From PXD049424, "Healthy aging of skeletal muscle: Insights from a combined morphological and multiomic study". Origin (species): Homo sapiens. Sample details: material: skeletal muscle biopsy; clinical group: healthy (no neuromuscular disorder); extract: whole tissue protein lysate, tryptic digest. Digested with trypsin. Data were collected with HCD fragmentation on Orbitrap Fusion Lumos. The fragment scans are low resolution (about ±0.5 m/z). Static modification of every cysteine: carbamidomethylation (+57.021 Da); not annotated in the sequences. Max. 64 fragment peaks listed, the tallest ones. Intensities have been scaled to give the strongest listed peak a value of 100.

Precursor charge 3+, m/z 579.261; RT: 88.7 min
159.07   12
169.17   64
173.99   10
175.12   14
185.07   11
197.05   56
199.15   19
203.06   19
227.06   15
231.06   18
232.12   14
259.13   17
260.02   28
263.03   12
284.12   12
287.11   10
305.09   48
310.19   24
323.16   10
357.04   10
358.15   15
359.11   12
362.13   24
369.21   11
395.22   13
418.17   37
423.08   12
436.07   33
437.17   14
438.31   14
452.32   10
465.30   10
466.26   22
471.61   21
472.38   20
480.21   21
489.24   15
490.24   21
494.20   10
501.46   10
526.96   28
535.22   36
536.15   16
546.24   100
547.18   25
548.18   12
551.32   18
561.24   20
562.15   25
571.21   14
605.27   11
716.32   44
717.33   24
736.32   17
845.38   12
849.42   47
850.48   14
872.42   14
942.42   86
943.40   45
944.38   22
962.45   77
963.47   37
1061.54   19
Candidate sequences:
  (ac)-MMMVMQPEGLGAGEGR - 99%
Mods: acetylation on the N-terminus
Chemical formula: C70H118N20O23S4
Explained intensity: 38%
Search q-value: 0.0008
From protein: Alpha-actinin-3 (ACTN3, Q08043)
Residues the ladder does not order: M5-Q6, E8-L10, G13-E14
Identified fragments: {"173.99": "b1", "175.12": "y1", "232.12": "y2", "287.11": "b2-H2O", "305.09": "b2", "418.17": "y4", "423.08": "y9²⁺", "436.07": "b3", "471.61": "y10²⁺", "489.24": "y5", "535.22": "b4", "536.15": "b4 isotope", "546.24": "y6", "547.18": "y6 isotope", "716.32": "y8 or y14²⁺", "845.38": "y9", "942.42": "y10", "943.40": "y10 isotope"}